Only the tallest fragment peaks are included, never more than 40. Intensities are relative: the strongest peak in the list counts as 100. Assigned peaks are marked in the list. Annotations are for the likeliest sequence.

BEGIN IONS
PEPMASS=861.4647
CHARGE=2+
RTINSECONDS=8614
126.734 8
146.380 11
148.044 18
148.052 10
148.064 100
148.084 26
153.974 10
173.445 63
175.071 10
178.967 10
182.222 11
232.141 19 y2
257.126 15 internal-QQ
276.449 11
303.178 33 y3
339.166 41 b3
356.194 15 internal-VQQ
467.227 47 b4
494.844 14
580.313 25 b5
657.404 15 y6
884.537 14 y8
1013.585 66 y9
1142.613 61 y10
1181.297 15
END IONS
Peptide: (pyro)-QVQQLEEQVQLLAGR
Confidence: 99%
Monoisotopic mass: 1720.9108 Da
Mass error: +2.4 ppm
Share of listed intensity explained: 53%
Backbone bonds with an ion: 8 of 14
Organism: Mus musculus
Observed mass: 1720.915 Da

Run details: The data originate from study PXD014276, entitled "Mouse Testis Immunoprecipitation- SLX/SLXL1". Sample origin: Mus musculus. The sample: material: testis lysate; treatment: SLX/SLXL1 antibody immunoprecipitation. Digestion protease: trypsin. The data were collected using HCD fragmentation.